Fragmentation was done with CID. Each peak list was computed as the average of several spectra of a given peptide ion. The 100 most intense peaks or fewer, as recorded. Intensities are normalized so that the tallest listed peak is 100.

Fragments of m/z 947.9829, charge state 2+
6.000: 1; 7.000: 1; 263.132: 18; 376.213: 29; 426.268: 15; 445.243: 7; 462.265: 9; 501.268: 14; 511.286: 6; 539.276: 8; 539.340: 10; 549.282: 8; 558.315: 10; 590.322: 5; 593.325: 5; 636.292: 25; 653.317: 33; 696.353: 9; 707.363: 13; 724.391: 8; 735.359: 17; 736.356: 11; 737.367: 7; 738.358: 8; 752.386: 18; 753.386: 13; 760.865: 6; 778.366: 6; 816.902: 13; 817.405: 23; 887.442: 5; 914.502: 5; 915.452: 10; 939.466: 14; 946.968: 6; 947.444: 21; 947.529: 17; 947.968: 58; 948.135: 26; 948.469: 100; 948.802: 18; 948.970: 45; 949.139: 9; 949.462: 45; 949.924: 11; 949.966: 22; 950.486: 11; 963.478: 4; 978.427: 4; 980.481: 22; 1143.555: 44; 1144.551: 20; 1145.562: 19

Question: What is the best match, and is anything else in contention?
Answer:
1. YVLYNVYGNLFEVSSK - near certain

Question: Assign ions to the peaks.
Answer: 549.282 y5, 696.353 y6, 980.481 y9, 1143.555 y10, 816.902 y14^2, 263.132 b2, 376.213 b3, 539.276 b4, 653.317 b5, 752.386 b6, 915.452 b7, 963.478 y9-17, 636.292 b5-17, 735.359 b6-17, 511.286 a4, 724.391 a6, 887.442 a7, 939.466 p-17^2, 947.968 p^2, 736.356 b6-17 M+1, 737.367 b6-17 M+2, 753.386 b6 M+1, 817.405 y14^2 M+1, 948.469 p^2 M+1, 948.970 p^2 M+2, 949.462 p^2 M+3, 1144.551 y10 M+1, 1145.562 y10 M+2

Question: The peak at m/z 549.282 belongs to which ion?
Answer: Identity of m/z 549.282: y5 - the last 5 residues (EVSSK), charge 1+.

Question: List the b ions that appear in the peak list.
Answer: b2, b3, b4, b5, b6 and b7.